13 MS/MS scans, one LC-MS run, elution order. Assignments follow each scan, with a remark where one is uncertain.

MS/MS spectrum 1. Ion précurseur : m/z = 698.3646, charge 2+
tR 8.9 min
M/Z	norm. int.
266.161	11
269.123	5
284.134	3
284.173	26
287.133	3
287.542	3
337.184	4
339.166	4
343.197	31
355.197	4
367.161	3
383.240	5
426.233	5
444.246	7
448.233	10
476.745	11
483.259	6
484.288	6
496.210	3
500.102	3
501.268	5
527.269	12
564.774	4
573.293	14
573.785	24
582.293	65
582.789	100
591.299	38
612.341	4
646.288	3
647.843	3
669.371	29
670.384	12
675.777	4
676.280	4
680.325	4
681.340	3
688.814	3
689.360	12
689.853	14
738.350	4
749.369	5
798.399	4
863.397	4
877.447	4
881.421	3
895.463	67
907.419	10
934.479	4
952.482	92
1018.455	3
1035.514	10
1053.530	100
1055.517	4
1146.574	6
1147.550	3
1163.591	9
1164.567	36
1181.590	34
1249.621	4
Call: TIQTGPEGQTVHK
ID confidence: 0.99
Runners-up: none found
Theoretical neutral mass: 1394.7154 Da | Intensity explained: 84% | Protein: Succinate--CoA ligase [ADP-forming] subunit beta (sucC, Q1D6I9) | Residues: 83-95 | Protein's organism: Myxococcus xanthus
Identified fragments: y2 +HK (284.173), y3 +V (383.240), y4 +T (484.288), y5 +Q (612.341), y6 +G (669.371), y7 +E (798.399), y8 +P (895.463), y8 2+ (448.233), y9 +G (952.482), y9 2+ (476.745), y10 +T (1053.530), y10 2+ (527.269), y11 +Q (1181.590), y11 2+ (591.299), y12 2+ +I (647.843), b3 +TIQ (343.197), b4 +T (444.246), b5 +G (501.268), b12 (1249.621), y2-H2O (266.161), y8-H2O (877.447), y9-H2O (934.479), y10-H2O (1035.514), y11-H2O (1163.591), y11-NH3 (1164.567), y11-H2O 2+ (582.293), y11-NH3 2+ (582.789), b4-H2O (426.233), b5-H2O (483.259), precursor-H2O 2+ (689.360), precursor-NH3 2+ (689.853), internal QTG-H2O (269.123), internal QTG (287.133)

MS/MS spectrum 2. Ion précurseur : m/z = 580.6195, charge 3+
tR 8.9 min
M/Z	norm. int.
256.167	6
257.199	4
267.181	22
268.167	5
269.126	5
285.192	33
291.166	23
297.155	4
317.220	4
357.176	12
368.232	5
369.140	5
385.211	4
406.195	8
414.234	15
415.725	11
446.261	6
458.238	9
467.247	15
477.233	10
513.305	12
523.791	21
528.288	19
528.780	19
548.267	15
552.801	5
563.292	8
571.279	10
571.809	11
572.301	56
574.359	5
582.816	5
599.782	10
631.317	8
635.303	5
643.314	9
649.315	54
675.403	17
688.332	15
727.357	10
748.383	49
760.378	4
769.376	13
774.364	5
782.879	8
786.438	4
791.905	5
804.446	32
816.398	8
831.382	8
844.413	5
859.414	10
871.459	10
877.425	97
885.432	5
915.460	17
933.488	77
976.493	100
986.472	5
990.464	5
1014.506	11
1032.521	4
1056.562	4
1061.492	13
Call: GTQALAHGSTGAGNDQVR
ID confidence: 0.90
Runners-up: none found
Theoretical neutral mass: 1738.8347 Da | Intensity explained: 9%
Identified fragments: y5 (631.317), y6 +G (688.332), y8 +GA (816.398), y11 +GST (1061.492), y12 2+ +H (599.782), y13 2+ +A (635.303), y15 2+ +AL (727.357), y10-H2O (986.472), y16-NH3 2+ (782.879), b3-H2O (269.126), b17-H2O 2+ (774.364)
Further peaks fit a co-eluting peptide: GKVEVTAADGSK [z=2] - b3 (285.192), y3 (291.166), y4 (406.195), b4 (414.234), y5 (477.233), b5 (513.305), y6 (548.267), y7 (649.315), y8 (748.383), y9 (877.425), y10 (976.493)

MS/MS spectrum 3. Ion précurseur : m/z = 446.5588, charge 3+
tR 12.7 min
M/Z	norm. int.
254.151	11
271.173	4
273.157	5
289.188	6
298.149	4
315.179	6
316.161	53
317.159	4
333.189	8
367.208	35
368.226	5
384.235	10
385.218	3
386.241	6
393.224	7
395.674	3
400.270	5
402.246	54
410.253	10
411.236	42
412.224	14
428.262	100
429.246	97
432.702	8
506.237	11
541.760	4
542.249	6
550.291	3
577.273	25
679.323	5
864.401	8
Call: AIAAFGQEC(cam)SRK
ID confidence: 0.90
Runners-up: none found
Theoretical neutral mass: 1336.6558 Da | Intensity explained: 12%
Identified fragments: y5 (679.323), y7 +GQ (864.401), y7 2+ (432.702), y8 2+ +F (506.237), y9 2+ +A (541.760), y10 2+ +A (577.273), y6-NH3 2+ (395.674)

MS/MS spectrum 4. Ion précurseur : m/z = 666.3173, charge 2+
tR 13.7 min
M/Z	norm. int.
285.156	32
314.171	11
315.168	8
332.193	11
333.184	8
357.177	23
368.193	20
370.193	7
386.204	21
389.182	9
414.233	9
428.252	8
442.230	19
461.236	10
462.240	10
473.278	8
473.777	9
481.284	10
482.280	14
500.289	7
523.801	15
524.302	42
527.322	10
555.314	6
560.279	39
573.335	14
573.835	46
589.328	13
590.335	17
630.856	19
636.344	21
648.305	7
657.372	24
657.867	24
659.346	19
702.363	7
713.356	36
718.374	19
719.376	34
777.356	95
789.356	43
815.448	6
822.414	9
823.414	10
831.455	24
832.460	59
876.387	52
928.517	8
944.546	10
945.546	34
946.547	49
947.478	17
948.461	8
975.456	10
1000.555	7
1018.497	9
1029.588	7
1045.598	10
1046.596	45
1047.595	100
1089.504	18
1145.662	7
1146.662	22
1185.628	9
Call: IENVSPEEMQR
ID confidence: 0.90
Runners-up: none found
Theoretical neutral mass: 1330.6187 Da | Intensity explained: 11% | Protein: VOC family protein (HNV28_19705, A0A7Y4IK02) | Residues: 141-151 | Protein's organism: Myxococcus xanthus
Identified fragments: y6 (789.356), y7 +S (876.387), y8 +V (975.456), y9 +N (1089.504), b3 +IEN (357.177)
Further peaks fit a co-eluting peptide: ANVTLLEKENAK [z=2] - b3 (285.156), y3 (332.193), b4 (386.204), y4 (461.236), y5 (589.328), y6 (718.374), y7 (831.455), y8 (944.546)

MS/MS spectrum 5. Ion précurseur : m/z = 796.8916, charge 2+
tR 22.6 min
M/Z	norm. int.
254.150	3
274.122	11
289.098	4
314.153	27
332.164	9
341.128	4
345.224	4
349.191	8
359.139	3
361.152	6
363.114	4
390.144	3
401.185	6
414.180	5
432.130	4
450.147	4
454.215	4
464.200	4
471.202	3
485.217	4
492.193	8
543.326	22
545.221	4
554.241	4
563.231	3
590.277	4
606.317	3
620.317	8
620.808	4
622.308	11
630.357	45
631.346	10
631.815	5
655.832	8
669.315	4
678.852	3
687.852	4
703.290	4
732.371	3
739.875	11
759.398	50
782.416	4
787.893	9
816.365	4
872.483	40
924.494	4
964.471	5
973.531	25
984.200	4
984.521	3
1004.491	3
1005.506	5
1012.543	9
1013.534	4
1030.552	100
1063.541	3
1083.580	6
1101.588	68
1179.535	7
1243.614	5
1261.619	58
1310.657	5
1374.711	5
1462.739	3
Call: MSIC(cam)AGTLESPTGIR
ID confidence: 0.99
Runners-up: none found
Theoretical neutral mass: 1591.7698 Da | Intensity explained: 77%
Identified fragments: y3 +GIR (345.224), y5 +PT (543.326), y6 +S (630.357), y7 +E (759.398), y8 +L (872.483), y9 +T (973.531), y10 +G (1030.552), y11 +A (1101.588), y12 +C(cam) (1261.619), y13 +I (1374.711), y13 2+ (687.852), b3 +MSI (332.164), b4 +C(cam) (492.193), b5 +A (563.231), y10-H2O (1012.543), y10-NH3 (1013.534), y11-H2O (1083.580), y12-H2O (1243.614), y12-H2O 2+ (622.308), y13-H2O 2+ (678.852), b3-H2O (314.153), b5-H2O (545.221), b7-H2O (703.290), a4 (464.200), precursor-H2O 2+ (787.893), internal IC(cam) (274.122), internal C(cam)AG (289.098), internal SIC(cam) (361.152), internal C(cam)AGT (390.144)

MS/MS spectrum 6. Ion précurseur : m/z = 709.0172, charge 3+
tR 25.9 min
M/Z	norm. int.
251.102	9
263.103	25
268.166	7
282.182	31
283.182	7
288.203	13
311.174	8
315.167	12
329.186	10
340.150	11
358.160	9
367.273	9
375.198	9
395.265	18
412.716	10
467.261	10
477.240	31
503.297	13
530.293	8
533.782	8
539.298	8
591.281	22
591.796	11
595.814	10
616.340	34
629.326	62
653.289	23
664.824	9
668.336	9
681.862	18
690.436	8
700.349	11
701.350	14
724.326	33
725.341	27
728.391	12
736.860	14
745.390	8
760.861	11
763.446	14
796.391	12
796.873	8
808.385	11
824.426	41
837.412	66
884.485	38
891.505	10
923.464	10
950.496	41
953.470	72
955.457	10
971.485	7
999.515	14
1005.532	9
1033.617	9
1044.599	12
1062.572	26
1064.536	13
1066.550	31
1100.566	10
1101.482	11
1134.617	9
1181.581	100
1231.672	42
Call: APVYVYDFAQNEVPGQEAK
ID confidence: 0.90
Runners-up: none found
Theoretical neutral mass: 2124.0164 Da | Intensity explained: 20% | Protein: Glucose-1-phosphate adenylyltransferase (glgC, Q1DC47) | Residues: 234-252 | Protein's organism: Myxococcus xanthus
Identified fragments: y6 (629.326), y6 2+ (315.167), y7 +V (728.391), y9 +NE (971.485), b3 +APV (268.166), b5 +YV (530.293), b7 +YD (808.385), b8 +F (955.457), y3-H2O (329.186), y9-H2O (953.470), y9-H2O 2+ (477.240)

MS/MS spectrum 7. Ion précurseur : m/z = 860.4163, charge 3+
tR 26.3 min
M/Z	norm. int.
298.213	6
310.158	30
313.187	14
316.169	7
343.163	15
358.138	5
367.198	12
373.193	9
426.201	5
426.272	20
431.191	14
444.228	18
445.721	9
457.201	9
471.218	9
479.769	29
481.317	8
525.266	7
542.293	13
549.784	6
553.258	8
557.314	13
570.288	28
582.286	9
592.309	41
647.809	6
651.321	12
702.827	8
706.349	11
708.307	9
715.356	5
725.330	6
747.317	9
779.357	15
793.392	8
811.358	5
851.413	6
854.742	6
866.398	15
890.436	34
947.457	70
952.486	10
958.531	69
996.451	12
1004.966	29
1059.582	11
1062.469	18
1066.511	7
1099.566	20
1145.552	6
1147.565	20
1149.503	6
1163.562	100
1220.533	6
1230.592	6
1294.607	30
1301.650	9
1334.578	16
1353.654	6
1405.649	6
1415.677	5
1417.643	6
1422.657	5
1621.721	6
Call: SGSNEFHGSVFANWTPGTLEGTRK
ID confidence: 0.60
Runners-up: none found
Identified fragments: y9 (958.531), y9 2+ (479.769), y10 +T (1059.582), b11 (1149.503), b12 +A (1220.533), b13 +N (1334.578), b15 +WT (1621.721), b15 2+ (811.358), precursor-NH3 3+ (854.742)
Further peaks fit a co-eluting peptide: IAIQMPSLSPTM(ox)TEGK [z=2] - b3 (298.213), b4 (426.272), b5 (557.314), y7 (779.357), y8 (866.398), y10 (1066.511), y11 (1163.562), y12 (1294.607), y13 (1422.657)

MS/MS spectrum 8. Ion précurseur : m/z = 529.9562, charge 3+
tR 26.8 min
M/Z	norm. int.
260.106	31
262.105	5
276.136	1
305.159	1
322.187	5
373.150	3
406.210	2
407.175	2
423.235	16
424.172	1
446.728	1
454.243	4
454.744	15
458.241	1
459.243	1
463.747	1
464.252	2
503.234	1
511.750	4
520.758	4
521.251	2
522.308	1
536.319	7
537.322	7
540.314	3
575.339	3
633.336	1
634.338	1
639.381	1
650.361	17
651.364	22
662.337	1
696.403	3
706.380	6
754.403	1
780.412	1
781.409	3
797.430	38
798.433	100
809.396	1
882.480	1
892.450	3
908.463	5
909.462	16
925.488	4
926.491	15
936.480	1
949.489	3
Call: KPAVGSVGWMDLTVK
ID confidence: 0.90
Runners-up: none found
Theoretical neutral mass: 1586.8490 Da | Intensity explained: 7%
Identified fragments: y5 (575.339), y6 +M (706.380), y7 +W (892.450), y7 2+ (446.728), y8 +G (949.489), b6 (540.314), b7 +V (639.381), b8 +G (696.403), b9 +W (882.480), b6-H2O (522.308)
Further peaks fit a co-eluting peptide: MQFNITFR [z=2] - b2 (260.106), y2 (322.187), b3 (407.175), y3 (423.235), y4 (536.319), y5 (650.361), y6 (797.430), y7 (925.488)

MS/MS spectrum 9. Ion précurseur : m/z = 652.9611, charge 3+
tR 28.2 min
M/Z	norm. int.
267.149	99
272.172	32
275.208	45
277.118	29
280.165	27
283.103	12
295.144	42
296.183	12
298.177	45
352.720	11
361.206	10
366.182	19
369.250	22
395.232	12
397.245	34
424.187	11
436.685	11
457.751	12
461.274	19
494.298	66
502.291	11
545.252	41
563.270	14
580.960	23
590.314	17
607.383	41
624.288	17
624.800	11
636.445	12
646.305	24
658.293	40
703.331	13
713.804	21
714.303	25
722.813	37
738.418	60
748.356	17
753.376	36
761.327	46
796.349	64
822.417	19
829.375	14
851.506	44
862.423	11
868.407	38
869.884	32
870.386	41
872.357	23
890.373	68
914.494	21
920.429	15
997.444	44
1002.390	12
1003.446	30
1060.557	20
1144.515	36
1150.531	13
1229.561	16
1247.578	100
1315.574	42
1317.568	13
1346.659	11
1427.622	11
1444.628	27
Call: AFFFEGNFEDYEADKK
ID confidence: 0.99
Runners-up: none found
Theoretical neutral mass: 1955.8578 Da | Intensity explained: 33%
Identified fragments: y2 +KK (275.208), y4 +AD (461.274), y5 +E (590.314), y6 +Y (753.376), y7 +D (868.407), y8 +E (997.444), y9 +F (1144.515), y11 +GN (1315.574), y11 2+ (658.293), y12 +E (1444.628), y12 2+ (722.813), y13 2+ +F (796.349), y14 2+ +F (869.884), b3 +AFF (366.182), y12-H2O 2+ (713.804), y12-NH3 2+ (714.303), b5-H2O (624.288), internal FFE (424.187), y14 2+ isotope (870.386)

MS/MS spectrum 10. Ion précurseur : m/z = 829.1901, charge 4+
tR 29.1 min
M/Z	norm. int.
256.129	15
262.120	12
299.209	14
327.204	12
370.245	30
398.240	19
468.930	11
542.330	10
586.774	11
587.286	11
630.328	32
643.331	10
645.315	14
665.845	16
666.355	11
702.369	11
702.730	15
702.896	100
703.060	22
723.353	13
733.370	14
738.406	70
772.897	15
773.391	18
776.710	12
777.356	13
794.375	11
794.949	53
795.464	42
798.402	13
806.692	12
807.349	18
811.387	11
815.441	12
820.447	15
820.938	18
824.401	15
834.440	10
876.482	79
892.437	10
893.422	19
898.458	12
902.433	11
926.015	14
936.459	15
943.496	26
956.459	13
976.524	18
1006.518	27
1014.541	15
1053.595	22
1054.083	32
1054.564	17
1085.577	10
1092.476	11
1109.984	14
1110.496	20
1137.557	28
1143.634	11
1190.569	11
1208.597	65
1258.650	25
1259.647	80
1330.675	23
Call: VLEAEHDVLMAPGTVYIAPSGSHLLVRPEGR
ID confidence: 0.90
Runners-up: none found
Theoretical neutral mass: 3312.7289 Da | Intensity explained: 44%
Identified fragments: y13 2+ (702.896), y13 3+ (468.930), y14 2+ +A (738.406), y15 2+ +I (794.949), y16 2+ +Y (876.482), y17 2+ +V (926.015), y18 2+ +T (976.524), y20 2+ +PG (1053.595), y20 3+ (702.730), b7 (794.375), b8 +V (893.422), b9 +L (1006.518), b10 +M (1137.557), b11 +A (1208.597), b11-H2O (1190.569), b14-H2O 2+ (723.353), b15-H2O 2+ (772.897), internal PGT (256.129), y20 3+ isotope (703.060)
Further peaks fit a co-eluting peptide: GLGVAPESLVGVC(cam)LER [z=2] - b4 (327.204), b5 (398.240), y6 (733.370), y11 (1258.650)

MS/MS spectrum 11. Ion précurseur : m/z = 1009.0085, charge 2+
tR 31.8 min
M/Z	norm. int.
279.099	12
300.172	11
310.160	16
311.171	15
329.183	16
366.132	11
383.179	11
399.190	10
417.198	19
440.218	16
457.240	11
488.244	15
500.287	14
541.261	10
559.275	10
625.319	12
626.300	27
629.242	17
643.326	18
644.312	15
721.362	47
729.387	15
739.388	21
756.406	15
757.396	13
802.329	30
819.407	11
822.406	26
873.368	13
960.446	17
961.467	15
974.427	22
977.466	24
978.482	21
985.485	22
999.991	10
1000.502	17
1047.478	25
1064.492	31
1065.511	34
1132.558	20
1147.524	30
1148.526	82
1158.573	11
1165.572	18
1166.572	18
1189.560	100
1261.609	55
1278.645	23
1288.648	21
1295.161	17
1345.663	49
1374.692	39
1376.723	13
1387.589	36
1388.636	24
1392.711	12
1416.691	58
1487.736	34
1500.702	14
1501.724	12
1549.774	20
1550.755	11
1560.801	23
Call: ITDSLAAGVGFYTPFGASSR
ID confidence: 0.70
Runners-up: LTDSLAAGVGFYTPFGASSR (0.30)
The I/L forms fit the peaks equally well.
Identified fragments for the leading candidate: y7 (721.362), y8 +T (822.406), y9 +Y (985.485), y10 +F (1132.558), y11 +G (1189.560), y12 +V (1288.648), y13 +G (1345.663), y14 +A (1416.691), y15 +A (1487.736), b4 (417.198), b8 (729.387), b4-H2O (399.190), b13-H2O (1278.645), precursor-H2O 2+ (999.991), precursor-NH3 2+ (1000.502)

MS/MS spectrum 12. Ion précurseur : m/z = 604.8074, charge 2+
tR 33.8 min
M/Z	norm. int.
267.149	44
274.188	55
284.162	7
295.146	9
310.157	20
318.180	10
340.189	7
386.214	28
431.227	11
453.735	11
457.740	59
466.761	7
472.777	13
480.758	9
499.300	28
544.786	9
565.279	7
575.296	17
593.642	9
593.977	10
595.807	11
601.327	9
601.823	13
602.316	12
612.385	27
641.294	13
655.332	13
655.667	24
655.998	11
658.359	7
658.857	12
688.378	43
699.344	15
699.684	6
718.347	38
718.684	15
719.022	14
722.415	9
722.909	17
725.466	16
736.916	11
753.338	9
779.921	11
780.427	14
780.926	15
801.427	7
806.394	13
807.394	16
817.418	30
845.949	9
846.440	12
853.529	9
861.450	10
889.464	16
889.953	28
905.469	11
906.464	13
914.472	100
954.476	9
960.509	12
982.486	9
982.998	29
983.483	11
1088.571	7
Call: FFPELWDVR
ID confidence: 0.99
Runners-up: none found
Theoretical neutral mass: 1207.6026 Da | Intensity explained: 35% | Protein: Tryptophan 2,3-dioxygenase (kynA, Q1CVR6) | Residues: 271-279 | Protein's organism: Myxococcus xanthus
Identified fragments: y2 +VR (274.188), y4 +WD (575.296), y5 +L (688.378), y6 +E (817.418), y7 +P (914.472), y7 2+ (457.740), b2 +FF (295.146), a2 (267.149), precursor-H2O 2+ (595.807), internal PEL (340.189), internal PELWD (641.294)

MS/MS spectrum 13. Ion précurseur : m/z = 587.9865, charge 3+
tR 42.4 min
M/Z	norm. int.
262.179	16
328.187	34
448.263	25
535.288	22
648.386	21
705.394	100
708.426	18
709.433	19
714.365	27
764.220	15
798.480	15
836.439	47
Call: EIKEILAEMGLSLGMK
ID confidence: 0.90
Runners-up: none found
Theoretical neutral mass: 1760.9416 Da | Intensity explained: 65% | Protein: DNA-directed RNA polymerase subunit alpha (rpoA, Q1D748) | Residues: 308-323 | Protein's organism: Myxococcus xanthus
Identified fragments: y4 (448.263), y5 +S (535.288), y6 +L (648.386), y7 +G (705.394), y8 +M (836.439), b6-H2O (708.426)

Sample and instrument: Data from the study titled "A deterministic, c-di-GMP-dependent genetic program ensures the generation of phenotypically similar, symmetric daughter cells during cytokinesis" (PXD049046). This sample is of Myxococcus xanthus origin. The study asks how the diguanylate cyclase DmxA is recruited to the cell division site in Myxococcus xanthus and how its cytokinesis-timed c-di-GMP burst yields phenotypically similar daughter cells. Proximity labelling with miniTurbo-tagged baits (DmxA, FtsK) versus an sfGFP-miniTurbo control was used in cephalexin-treated cells to find divisome partners. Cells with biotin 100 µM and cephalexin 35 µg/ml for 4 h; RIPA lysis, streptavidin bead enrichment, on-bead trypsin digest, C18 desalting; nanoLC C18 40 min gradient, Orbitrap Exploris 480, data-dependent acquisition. Conditions of this sample: material: cells; treatment: biotin 100 µM and cephalexin 35 µg/ml; time: 4 h; medium: 1% CTT liquid medium; extract: streptavidin enrichment of biotinylated proteins, on-bead tryptic digest. Proteolysis: trypsin. Instrument used: Orbitrap Exploris 480. Fragmentation used: HCD.